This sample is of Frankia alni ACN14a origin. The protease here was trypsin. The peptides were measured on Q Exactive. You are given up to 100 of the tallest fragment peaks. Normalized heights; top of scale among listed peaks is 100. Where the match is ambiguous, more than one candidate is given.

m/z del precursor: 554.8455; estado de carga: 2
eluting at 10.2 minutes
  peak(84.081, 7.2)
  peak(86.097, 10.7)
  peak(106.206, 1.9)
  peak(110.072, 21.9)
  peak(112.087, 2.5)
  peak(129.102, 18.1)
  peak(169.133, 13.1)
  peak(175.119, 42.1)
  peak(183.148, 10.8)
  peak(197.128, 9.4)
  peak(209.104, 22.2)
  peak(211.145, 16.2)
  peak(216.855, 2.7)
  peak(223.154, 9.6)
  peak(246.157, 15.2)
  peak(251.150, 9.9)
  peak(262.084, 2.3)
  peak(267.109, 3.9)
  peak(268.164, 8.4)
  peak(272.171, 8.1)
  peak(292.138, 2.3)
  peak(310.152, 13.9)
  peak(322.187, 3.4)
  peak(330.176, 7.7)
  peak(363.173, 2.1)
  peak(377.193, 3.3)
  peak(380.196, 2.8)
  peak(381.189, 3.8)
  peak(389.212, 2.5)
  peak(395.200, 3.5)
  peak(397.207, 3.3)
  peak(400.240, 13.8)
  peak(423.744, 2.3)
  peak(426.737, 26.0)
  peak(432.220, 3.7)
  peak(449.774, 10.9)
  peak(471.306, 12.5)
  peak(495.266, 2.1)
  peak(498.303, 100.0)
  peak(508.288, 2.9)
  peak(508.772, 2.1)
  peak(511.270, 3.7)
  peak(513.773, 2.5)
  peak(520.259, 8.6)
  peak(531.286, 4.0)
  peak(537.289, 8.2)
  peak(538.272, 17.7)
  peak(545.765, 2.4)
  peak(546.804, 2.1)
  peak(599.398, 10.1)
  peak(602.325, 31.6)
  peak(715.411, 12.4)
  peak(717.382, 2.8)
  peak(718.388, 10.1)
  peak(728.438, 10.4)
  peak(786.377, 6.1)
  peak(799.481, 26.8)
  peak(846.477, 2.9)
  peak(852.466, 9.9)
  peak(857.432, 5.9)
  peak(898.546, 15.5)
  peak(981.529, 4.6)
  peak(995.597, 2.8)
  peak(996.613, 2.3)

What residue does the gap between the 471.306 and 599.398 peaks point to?
The observed gap, 128.092, agrees with the residue mass of lysine (K), 128.095.

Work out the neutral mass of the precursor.
1107.676 Da, i.e. (m/z − 1.00728) × 2.

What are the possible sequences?
#1 IPVAEKAKPR (99%)

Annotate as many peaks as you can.
immonium K-NH3 = 84.081, immonium L/I = 86.097, immonium R-NH3 = 112.087, internal PV-CO = 169.133, y1 = 175.119, a2 = 183.148, internal PV = 197.128, b2 = 211.145, internal PVA = 268.164, y2 = 272.171, internal PVAE = 397.207, y7^2 = 400.240, y8^2 = 449.774, y4 = 471.306, y9^2 = 498.303, y5 = 599.398, y6 = 728.438, y7 = 799.481, y8 = 898.546, y9 = 995.597
Probably co-isolated: KEHIAVGEAR, 2+, precursor 555.31. Ions: y2 = 246.157, y4 = 432.220, b4 = 508.288, y5 = 531.286, y6 = 602.325, y7 = 715.411, y8 = 852.466